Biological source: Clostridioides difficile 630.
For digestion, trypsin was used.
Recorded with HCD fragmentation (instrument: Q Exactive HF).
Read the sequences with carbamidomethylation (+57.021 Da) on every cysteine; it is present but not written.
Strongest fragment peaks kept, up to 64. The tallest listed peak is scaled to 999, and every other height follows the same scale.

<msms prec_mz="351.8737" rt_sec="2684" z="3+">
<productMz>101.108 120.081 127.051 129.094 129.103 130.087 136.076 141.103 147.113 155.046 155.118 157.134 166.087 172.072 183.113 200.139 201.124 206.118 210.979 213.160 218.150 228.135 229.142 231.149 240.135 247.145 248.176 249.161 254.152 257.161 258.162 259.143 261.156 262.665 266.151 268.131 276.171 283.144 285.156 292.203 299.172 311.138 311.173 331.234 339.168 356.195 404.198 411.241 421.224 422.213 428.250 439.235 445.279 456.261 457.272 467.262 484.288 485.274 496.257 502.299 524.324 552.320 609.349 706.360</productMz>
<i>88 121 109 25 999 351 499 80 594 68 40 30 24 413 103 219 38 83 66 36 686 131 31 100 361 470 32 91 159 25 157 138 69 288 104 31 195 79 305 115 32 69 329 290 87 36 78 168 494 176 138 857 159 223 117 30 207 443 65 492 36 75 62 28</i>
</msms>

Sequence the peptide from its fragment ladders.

Precursor record: m/z 351.8737 | charge 3+ | neutral mass 1052.599 Da.

The y-ion series, read from the C-terminus, with a start of 19.018 (water plus a proton):
y1 147.113: +128.095 = K
y2 218.150: +71.037 = A
y3 331.234: +113.084 = L/I
y4 445.279: +114.045 = N
y5 502.299: +57.020 = G
MH+ exceeds the last y ion by 551.31, corresponding to an unread stretch

For the b series, read from the N-terminus and start from a proton (1.007):
b2 276.171: +275.164 = a mass that would fit F + K
b3 439.235: +163.064 = Y
b4 552.320: +113.085 = L/I

These steps get as far as (275.164 Da)YLGNLAK, leaving the gaps open. L is written for L/I.

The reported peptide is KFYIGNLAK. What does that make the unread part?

- KF: calculated 275.163, observed 275.164
Peptide mass: 1052.602 Da (calculated).

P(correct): 99%
Peak annotations: 147.113: y1; 218.150: y2; 331.234: y3; 445.279: y4; 502.299: y5; 276.171: b2; 439.235: b3; 552.320: b4; 129.103: y1-18; 130.087: y1-17; 200.139: y2-18; 201.124: y2-17; 428.250: y4-17; 485.274: y5-17; 258.162: b2-18; 259.143: b2-17; 421.224: b3-18; 422.213: b3-17; 706.360: b6-17; 101.108: a1; 248.176: a2; 411.241: a3; 524.324: a4; 172.072: GN internal; 228.135: NL internal; 283.144: FY-28 internal; 285.156: IGN internal; 299.172: NLA internal; 311.138: FY internal; 356.195: GNLA internal; 120.081: immonium F; 136.076: immonium Y